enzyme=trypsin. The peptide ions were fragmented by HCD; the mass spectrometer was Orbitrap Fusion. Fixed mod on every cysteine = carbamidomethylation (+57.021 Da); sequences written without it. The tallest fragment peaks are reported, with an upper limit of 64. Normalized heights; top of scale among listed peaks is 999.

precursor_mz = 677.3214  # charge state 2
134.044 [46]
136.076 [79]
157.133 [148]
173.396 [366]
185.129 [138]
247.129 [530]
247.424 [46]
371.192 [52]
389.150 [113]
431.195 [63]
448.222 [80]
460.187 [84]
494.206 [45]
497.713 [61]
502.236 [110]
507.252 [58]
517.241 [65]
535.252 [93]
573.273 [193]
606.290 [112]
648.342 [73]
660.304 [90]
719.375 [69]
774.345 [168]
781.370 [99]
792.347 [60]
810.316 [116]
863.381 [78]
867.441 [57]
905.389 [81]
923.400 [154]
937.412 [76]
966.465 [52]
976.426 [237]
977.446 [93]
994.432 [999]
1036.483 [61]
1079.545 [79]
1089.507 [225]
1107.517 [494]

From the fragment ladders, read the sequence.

The precursor at m/z 677.3214, charge 2+, has a neutral mass of 1352.628 Da.

From a start of water plus a proton (19.018), the y ions read from the C-terminal end:
y1 134.044: +115.026 = D
y2 247.129: +113.085 = L/I
y 781.370: +534.241 = a stretch that the mass alone does not identify
The whole peptide (MH+) lies 572.27 above the last y ion, matching a stretch that the mass alone does not identify

b-ion ladder, read starting at the N-terminus, from a single proton (1.007):
b2 185.129: +184.122 = perhaps A + L/I (order unknown)
b4 431.195: +246.066 = perhaps D + M (order unknown)
b5 502.236: +71.041 = A
b6 573.273: +71.037 = A
b7 660.304: +87.031 = S
b 774.345: +114.041 = perhaps N, or G + G
b 937.412: +163.067 = Y
b 994.432: +57.020 = G
b 1107.517: +113.085 = L/I
From the final b ion to the whole peptide (MH+ minus water): 228.11 = perhaps D + L/I, or E + V, or M + P (order unknown)

Combined: [gap 184.122][gap 246.066]AAS[gap 114.041]YGLLD. These steps give only the mass of each gap. Mass does not tell L from I, so L stands for either.

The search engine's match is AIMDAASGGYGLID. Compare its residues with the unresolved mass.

AI accounts for the 184.122 gap (calc. 184.121).
MD accounts for the 246.066 gap (calc. 246.067).
GG accounts for the 114.041 gap (calc. 114.043).
Calculated mass 1352.628 Da; observed 1352.628 Da.

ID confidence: confident
Peak assignments:
b11	994.43
y2	247.13
b12	1107.52
b11-H2O	976.43
b12-H2O	1089.51
b6	573.27
b9	774.35
a2	157.13
b2	185.13
int. MDAA	389.15
b5	502.24
y8	781.37
b7	660.30
immonium Y	136.08
b10	937.41
b4	431.20
y1	134.04